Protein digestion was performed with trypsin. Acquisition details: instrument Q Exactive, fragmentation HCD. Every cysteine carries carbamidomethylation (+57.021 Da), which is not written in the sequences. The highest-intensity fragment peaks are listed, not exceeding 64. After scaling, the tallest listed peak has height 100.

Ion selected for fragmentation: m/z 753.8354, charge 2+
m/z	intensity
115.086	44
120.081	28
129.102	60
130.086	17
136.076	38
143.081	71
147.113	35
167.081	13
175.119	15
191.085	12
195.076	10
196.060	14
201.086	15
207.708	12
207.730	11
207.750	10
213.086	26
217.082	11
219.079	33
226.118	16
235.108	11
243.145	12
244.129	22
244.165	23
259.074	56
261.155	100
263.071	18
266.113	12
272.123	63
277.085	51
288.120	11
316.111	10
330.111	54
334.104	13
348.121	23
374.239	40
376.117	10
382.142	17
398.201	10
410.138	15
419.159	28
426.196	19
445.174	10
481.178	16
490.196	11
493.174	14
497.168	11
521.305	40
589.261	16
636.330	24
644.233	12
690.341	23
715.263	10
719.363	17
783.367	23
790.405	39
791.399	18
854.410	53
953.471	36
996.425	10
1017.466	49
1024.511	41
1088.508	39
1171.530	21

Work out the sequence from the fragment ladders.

Precursor m/z 753.8354, charge 2+, neutral mass 1505.656 Da.

y-ion series, C-terminus onward, starting at 19.018 (water plus a proton):
y1 147.113: +128.095 = K
y2 261.155: +114.042 = N
y3 374.239: +113.084 = L/I
y4 521.305: +147.066 = F
y5 636.330: +115.025 = D
y6 783.367: +147.037 = M(+15.99)
y7 854.410: +71.043 = A
y8 1017.466: +163.056 = Y
y9 1088.508: +71.042 = A
Delta (MH+ - last y): 418.16 = a gap (residues unknown)

b-ion series, N-terminus onward, starting at 1.007 (a proton):
b2 143.081: +142.074 = tentatively A + A
b3 272.123: +129.042 = E
b4 419.159: +147.036 = M(+15.99)
b5 490.196: +71.037 = A

Sequence with mass gaps: (142.074 Da)EM(ox)AYAM(ox)DFLNK. Any L could be I.

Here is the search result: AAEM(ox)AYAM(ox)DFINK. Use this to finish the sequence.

AA weighs 142.074, for the gap of 142.074.
Peptide mass: 1505.653 Da (calculated).

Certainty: 99%
Fragment assignments: 147.113 y1+, 261.155 y2+, 374.239 y3+, 521.305 y4+, 636.330 y5+, 783.367 y6+, 854.410 y7+, 1017.466 y8+, 1088.508 y9+, 143.081 b2+, 272.123 b3+, 419.159 b4+, 490.196 b5+, 129.102 y1-H2O+, 130.086 y1-NH3+, 243.145 y2-H2O+, 790.405 y7-CH4SO+, 953.471 y8-CH4SO+, 1024.511 y9-CH4SO+, 426.196 b5-CH4SO+, 589.261 b6-CH4SO+, 115.086 a2+, 244.129 a3+, 191.085 int M(ox)A-CO, 201.086 int AE, 219.079 int M(ox)A, 235.108 int AY, 259.074 int EM(ox)-H2O, 263.071 int M(ox)D, 277.085 int EM(ox), 330.111 int AEM(ox)-H2O, 334.104 int AM(ox)D, 348.121 int AEM(ox), 382.142 int M(ox)AY, 410.138 int M(ox)DF, 497.168 int YAM(ox)D, 120.081 F immonium, 136.076 Y immonium